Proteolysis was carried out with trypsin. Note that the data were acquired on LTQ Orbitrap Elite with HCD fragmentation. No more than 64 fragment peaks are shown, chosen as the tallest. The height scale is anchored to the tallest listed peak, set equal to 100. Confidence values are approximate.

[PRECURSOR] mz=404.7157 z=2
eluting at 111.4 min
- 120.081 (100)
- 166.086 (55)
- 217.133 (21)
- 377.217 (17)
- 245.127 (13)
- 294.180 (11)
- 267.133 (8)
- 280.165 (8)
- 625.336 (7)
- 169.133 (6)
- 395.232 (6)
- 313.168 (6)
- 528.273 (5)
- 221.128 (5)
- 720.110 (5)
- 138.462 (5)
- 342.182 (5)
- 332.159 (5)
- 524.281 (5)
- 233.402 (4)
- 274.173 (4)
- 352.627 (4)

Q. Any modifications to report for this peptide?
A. Negative.

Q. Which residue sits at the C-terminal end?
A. That is phenylalanine (F).

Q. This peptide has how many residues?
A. 7 residues long.

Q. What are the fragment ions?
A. {"y1": 166.086, "y2": 267.133, "b2": 245.127, "b3": 342.182, "b5-H2O": 524.281, "b6-H2O": 625.336, "a2": 217.133, "PPV internal": 294.180, "PPVT internal": 395.232, "imm F": 120.081}

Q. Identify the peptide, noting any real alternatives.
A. FPPVTTF (strong)

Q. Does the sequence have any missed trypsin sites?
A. None.

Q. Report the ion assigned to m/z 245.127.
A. m/z 245.127, ion b2, the first 2 residues (FP), charge 1+.